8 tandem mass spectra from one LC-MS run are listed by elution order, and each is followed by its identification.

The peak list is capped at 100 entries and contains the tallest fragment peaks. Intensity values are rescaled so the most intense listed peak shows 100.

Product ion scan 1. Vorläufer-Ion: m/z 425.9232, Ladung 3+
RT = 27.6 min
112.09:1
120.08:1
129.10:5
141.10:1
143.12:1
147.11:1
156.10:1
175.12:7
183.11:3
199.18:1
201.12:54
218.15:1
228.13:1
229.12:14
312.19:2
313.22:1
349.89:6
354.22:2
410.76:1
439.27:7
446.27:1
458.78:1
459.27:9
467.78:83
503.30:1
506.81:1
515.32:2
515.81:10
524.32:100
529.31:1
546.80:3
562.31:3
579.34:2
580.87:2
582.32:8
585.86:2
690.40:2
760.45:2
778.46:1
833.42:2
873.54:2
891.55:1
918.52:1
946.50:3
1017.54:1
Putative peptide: DLLGGLKFTRR (near certain)
Modifications: none; Theoretical neutral mass: 1274.7459 Da; Bond coverage: 8 of 10
Assigned peaks:
175.12: y1
579.34: y4
354.22: y5++
410.76: y6++
439.27: y7++
467.78: y8++
312.19: y8+++
524.32: y9++
349.89: y9+++
580.87: y10++
229.12: b2
562.31: y4-NH3
690.40: y5-NH3
458.78: y8-H2O++
459.27: y8-NH3++
515.32: y9-H2O++
515.81: y9-NH3++
201.12: a2
228.13: internal LGG
446.27: internal GLKF
112.09: imm. R-NH3
120.08: imm. F

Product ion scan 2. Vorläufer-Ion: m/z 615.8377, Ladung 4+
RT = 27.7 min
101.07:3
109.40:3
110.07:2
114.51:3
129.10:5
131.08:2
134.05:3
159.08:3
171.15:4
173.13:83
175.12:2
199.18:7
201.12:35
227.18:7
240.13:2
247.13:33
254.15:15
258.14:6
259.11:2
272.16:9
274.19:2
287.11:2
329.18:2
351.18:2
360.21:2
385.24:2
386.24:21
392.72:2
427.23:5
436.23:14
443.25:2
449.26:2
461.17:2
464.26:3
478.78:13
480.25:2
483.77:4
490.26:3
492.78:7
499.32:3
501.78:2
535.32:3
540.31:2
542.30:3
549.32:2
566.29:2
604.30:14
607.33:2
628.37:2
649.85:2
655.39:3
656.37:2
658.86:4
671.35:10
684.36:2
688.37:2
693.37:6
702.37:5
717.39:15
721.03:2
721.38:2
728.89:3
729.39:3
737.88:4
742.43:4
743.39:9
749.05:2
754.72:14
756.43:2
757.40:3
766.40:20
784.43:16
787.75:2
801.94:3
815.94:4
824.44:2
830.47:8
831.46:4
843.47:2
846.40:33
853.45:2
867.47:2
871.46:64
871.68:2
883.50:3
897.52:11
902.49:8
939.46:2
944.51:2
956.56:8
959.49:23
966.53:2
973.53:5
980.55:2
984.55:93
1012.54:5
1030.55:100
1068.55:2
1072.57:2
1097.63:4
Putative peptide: AAAHLPRVDAIGGSSAGVIINSEVR (near certain)
Modifications: none; Theoretical neutral mass: 2459.3245 Da; Bond coverage: 12 of 24
Assigned peaks:
175.12: y1
274.19: y2
490.26: y4
604.30: y5
717.39: y6
830.47: y7
351.18: b4
464.26: b5
501.78: b10++
658.86: b14++
702.37: b15++
766.40: b17++
815.94: b18++
607.33: y12-H2O++
984.55: b10-H2O
492.78: b10-H2O++
1097.63: b11-H2O
549.32: b11-H2O++
649.85: b14-H2O++
693.37: b15-H2O++
728.89: b16-H2O++
729.39: b16-NH3++
757.40: b17-H2O++
110.07: imm. H
Likely also present: TVGAGRISEILD, charge 2, m/z 615.84; its peaks: y1 134.05, b2 201.12, y2 247.13, b3 258.14, b4 329.18, y3 360.21, b6 542.30, b7 655.39, b9 871.46, y8 902.49, y9 973.53, y10 1030.55

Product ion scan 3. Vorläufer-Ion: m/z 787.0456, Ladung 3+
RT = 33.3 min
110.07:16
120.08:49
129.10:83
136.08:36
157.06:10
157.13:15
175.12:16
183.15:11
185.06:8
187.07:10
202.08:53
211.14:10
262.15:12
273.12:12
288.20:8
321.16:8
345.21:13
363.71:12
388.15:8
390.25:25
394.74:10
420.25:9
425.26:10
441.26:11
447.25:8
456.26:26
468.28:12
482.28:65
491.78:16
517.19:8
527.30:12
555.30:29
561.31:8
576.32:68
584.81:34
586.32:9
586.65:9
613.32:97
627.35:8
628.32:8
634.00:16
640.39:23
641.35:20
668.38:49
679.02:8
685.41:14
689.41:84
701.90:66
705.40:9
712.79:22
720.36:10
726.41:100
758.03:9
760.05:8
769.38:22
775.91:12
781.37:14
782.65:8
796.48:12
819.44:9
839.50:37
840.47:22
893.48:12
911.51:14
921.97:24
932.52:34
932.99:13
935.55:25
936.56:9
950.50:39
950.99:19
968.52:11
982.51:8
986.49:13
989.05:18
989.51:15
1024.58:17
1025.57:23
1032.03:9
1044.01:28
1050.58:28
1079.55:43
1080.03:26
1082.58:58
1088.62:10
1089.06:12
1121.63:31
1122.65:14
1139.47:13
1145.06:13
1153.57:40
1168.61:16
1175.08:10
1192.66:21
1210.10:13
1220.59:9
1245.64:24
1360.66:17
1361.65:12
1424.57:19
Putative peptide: SNADEYEKDSVADFVLWKSR (near certain)
Modifications: none; Theoretical neutral mass: 2358.1128 Da; Bond coverage: 15 of 19
Assigned peaks:
175.12: y1
262.15: y2
390.25: y3
576.32: y4
689.41: y5
345.21: y5++
394.74: y6++
935.55: y7
468.28: y7++
1050.58: y8
561.31: y9++
775.91: y13++
921.97: y15++
986.49: y16++
1044.01: y17++
758.03: y19+++
202.08: b2
273.12: b3
388.15: b4
517.19: b5
1424.57: b13
712.79: b13++
185.06: b2-NH3
781.37: precursor-NH3+++
120.08: imm. F
136.08: imm. Y
Likely also present: RGQVNLKDAADIKNNFDYGGEILMGHLR, charge 4, m/z 786.91; its peaks: y2 288.20, y3 425.26, b4 441.26, y4 482.28, b5 555.30, y5 613.32, b6 668.38, y6 726.41, b7 796.48, y7 839.50, b8 911.51, y10 1082.58, b11 1168.61, y11 1245.64, y12 1360.66

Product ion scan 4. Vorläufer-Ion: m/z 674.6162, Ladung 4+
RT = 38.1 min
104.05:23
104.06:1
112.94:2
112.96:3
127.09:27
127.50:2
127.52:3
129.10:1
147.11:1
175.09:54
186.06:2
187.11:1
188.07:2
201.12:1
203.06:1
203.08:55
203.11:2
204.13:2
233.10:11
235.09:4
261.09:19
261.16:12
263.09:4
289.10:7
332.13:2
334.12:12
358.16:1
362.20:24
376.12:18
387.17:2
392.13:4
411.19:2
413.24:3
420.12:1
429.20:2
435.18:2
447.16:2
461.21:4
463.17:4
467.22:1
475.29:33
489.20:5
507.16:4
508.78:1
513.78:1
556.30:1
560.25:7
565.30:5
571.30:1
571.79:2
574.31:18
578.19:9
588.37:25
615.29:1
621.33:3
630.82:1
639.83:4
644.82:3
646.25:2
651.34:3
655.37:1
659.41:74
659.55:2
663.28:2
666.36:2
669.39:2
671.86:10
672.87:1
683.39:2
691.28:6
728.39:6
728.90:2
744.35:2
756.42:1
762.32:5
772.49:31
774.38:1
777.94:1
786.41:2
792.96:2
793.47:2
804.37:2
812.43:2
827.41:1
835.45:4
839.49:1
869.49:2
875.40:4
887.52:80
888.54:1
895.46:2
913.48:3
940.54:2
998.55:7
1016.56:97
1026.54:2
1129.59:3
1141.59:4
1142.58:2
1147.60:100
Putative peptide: ELRNAVETLDVITSDVTGIHATGRK (very likely)
Modifications: none; Theoretical neutral mass: 2694.4301 Da; Bond coverage: 12 of 24
Assigned peaks:
147.11: y1
669.39: y6
839.49: y8
940.54: y9
621.33: y12++
671.86: y13++
728.39: y14++
777.94: y15++
835.45: y16++
683.39: b6
812.43: b7
913.48: b8
1026.54: b9
513.78: b9++
1141.59: b10
571.30: b10++
129.10: y1-H2O
666.36: b6-NH3
895.46: b8-H2O
Likely also present: AMMEDIAILTGGK, charge 2, m/z 675.35; its peaks: b2 203.08, y2 204.13, y3 261.16, b3 334.12, y4 362.20, b4 463.17, y5 475.29, b5 578.19, y6 588.37, y7 659.41, b6 691.28, b7 762.32, y8 772.49, b8 875.40, y9 887.52, y10 1016.56, y11 1147.60

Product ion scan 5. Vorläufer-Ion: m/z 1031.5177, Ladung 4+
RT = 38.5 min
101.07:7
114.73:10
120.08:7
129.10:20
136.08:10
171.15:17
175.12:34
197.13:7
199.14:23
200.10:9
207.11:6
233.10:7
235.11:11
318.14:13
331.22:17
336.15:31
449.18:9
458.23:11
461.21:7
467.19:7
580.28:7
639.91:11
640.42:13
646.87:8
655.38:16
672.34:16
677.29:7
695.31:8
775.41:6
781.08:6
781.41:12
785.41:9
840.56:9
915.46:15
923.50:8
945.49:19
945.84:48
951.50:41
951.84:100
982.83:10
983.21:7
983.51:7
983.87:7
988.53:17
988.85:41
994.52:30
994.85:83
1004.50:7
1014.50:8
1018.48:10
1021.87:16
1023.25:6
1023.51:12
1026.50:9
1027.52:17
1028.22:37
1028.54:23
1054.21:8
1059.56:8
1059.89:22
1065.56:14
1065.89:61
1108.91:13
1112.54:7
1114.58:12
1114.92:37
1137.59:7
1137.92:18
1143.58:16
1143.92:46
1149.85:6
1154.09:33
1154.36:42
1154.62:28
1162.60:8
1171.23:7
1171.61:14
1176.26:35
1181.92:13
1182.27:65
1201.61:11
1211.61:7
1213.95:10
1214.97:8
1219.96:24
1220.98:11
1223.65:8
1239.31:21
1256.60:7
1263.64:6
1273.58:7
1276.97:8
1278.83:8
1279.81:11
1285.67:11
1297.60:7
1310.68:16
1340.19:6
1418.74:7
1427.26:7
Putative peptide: YATMLDSFNVEPSVLDAAYAAQRGGADSITLHVRGDRR (very likely)
Modifications: none; Theoretical neutral mass: 4122.0341 Da; Bond coverage: 14 of 37
Assigned peaks:
175.12: y1
331.22: y2
655.38: y11++
781.08: y22+++
951.50: y27+++
994.52: y28+++
1027.52: y29+++
1065.56: y30+++
1114.58: y31+++
1143.58: y32+++
1181.92: y33+++
235.11: b2
336.15: b3
467.19: b4
580.28: b5
695.31: b6
646.87: y11-NH3++
1162.60: y22-NH3++
318.14: b3-H2O
449.18: b4-H2O
677.29: b6-H2O
207.11: a2
461.21: internal TMLD
101.07: imm. Q
120.08: imm. F
136.08: imm. Y
781.41: y22+++ M+1
951.84: y27+++ M+1
994.85: y28+++ M+1
1114.92: y31+++ M+1

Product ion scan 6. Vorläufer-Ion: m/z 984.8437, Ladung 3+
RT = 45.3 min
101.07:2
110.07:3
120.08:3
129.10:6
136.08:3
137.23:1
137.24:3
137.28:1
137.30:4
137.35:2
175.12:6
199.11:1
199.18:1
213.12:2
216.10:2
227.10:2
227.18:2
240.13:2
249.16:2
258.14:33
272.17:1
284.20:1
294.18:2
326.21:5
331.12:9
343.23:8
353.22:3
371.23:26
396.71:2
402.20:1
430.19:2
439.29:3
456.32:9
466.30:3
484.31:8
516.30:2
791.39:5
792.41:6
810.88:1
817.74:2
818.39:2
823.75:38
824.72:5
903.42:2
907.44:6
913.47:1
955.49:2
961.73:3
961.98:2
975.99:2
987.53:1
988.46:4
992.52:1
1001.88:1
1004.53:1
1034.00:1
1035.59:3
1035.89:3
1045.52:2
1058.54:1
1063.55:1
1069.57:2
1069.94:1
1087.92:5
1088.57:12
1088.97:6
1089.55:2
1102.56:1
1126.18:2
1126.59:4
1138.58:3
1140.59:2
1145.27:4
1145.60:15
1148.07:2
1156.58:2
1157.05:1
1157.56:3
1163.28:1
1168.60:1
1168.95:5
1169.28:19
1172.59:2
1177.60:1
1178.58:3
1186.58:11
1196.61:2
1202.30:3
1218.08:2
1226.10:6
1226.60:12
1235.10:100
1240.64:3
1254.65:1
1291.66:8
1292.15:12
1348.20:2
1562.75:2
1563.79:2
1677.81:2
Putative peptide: SGLLLPPVSLGLWHNFGAADDFENARR (very likely)
Modifications: none; Theoretical neutral mass: 2951.5042 Da; Bond coverage: 9 of 26
Assigned peaks:
175.12: y1
516.30: y4
792.41: y6
396.71: y6++
907.44: y7
988.46: y17++
1186.58: y21++
1235.10: y22++
1348.20: y24++
258.14: b3
371.23: b4
484.31: b5
1226.10: y22-H2O++
1226.60: y22-NH3++
240.13: b3-H2O
353.22: b4-H2O
466.30: b5-H2O
343.23: a4
456.32: a5
199.18: internal LL-CO
227.18: internal LL
284.20: internal GLL
294.18: internal PPV
110.07: imm. H
120.08: imm. F

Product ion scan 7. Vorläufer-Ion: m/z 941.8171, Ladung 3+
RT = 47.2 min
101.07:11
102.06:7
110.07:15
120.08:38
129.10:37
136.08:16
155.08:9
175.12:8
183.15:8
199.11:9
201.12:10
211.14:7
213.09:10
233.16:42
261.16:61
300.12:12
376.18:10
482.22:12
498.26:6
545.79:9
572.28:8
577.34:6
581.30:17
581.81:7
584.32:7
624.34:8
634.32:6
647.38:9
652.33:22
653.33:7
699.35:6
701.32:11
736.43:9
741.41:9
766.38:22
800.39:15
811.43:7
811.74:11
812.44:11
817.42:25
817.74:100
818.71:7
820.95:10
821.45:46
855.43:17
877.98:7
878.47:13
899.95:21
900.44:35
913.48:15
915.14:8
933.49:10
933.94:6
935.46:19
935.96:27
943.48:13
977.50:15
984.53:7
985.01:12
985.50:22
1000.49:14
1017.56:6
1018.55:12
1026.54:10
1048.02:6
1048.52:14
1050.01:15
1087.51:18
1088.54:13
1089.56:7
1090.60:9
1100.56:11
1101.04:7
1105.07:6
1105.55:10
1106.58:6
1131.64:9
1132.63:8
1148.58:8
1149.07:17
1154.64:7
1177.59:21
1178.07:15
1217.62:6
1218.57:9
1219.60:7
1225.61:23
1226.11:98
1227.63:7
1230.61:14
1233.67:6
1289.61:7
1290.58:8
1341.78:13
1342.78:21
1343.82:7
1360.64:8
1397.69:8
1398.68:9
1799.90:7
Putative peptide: LFIPGPTEVAPEVLAAMSGPMMGHRSK (near certain)
Modifications: none; Theoretical neutral mass: 2822.4281 Da; Bond coverage: 14 of 26
Assigned peaks:
584.32: y5
943.48: y8
1000.49: y9
1087.51: y10
1218.57: y11
1289.61: y12
1360.64: y13
899.95: y17++
935.46: y18++
985.01: y19++
1148.58: y22++
1225.61: y24++
261.16: b2
1217.62: b24++
129.10: y1-H2O
1233.67: b12-H2O
233.16: a2
581.30: internal PGPTEV
102.06: imm. E
110.07: imm. H
120.08: imm. F
900.44: y17++ M+1
935.96: y18++ M+1
1149.07: y22++ M+1

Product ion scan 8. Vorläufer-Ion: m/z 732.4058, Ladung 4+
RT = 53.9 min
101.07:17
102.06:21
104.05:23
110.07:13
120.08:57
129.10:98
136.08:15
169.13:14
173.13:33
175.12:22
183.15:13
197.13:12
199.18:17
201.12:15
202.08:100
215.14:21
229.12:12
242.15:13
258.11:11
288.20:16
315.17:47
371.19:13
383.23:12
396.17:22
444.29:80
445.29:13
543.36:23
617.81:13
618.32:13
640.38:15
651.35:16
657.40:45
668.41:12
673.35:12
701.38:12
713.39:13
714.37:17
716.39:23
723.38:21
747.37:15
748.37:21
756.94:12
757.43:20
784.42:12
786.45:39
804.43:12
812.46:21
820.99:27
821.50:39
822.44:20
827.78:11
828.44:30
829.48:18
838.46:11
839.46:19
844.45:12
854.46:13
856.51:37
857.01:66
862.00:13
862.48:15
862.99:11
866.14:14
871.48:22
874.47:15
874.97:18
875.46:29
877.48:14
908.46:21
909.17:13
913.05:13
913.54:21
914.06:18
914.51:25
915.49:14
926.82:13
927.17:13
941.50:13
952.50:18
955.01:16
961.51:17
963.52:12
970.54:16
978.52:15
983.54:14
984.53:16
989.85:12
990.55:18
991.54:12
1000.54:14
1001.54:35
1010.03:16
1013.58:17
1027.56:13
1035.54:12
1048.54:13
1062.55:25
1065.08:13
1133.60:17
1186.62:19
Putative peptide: SNILQELEAEIKKATASVSQENVGVIR (very likely)
Modifications: none; Theoretical neutral mass: 2925.5771 Da; Bond coverage: 11 of 26
Assigned peaks:
175.12: y1
288.20: y2
444.29: y4
543.36: y5
657.40: y6
786.45: y7
914.51: y8
1001.54: y9
1065.08: y20++
871.48: y24+++
909.17: y25+++
202.08: b2
315.17: b3
828.44: b23+++
640.38: y6-NH3
955.01: b18-NH3++
101.07: imm. Q
102.06: imm. E

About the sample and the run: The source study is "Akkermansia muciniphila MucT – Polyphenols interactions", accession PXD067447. The sample was taken from Akkermansia muciniphila ATCC BAA-835. The sample: strain: MucT (ATCC BAA-835); material: cells; medium: basal medium; treatment: vehicle control; time: 21 h. Digestion was done with trypsin. Instrument: Orbitrap Exploris 480; fragmentation: HCD.